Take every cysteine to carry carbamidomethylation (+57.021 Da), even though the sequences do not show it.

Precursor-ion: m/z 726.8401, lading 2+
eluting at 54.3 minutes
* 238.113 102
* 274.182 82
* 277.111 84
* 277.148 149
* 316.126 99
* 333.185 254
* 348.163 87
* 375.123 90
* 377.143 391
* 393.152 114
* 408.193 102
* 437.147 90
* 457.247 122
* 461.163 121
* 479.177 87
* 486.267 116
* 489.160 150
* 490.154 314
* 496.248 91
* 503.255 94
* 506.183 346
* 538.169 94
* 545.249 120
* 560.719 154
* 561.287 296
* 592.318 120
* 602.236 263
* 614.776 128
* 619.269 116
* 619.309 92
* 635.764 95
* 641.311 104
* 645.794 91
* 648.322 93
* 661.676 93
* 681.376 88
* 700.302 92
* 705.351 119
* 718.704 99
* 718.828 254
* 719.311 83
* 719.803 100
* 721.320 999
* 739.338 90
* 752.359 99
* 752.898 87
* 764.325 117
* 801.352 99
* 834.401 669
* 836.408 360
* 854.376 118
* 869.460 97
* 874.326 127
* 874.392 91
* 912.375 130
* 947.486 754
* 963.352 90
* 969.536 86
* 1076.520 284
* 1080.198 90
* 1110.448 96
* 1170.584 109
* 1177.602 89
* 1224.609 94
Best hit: NDFELLCLDGTR, high
Mods: only the fixed ones; Bonds covered: 6 of 11; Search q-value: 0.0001; Observed mass: 1451.666 Da; Order taken from the database: N1-F3, L8-D9, G10-R12
Explained peaks: 333.185 (y3), 377.143 (b3), 489.160 (b4-NH3), 506.183 (b4), 561.287 (y5), 602.236 (b5-NH3), 619.269 (b5), 721.320 (y6), 834.401 (y7), 947.486 (y8), 1076.520 (y9)

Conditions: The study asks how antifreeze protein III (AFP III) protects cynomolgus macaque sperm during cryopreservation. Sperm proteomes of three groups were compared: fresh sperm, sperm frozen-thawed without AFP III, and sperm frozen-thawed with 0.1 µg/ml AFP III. Experimental condition: organism: Macaca fascicularis; material: sperm. The sample was digested using trypsin. Spectra were acquired on timsTOF Pro.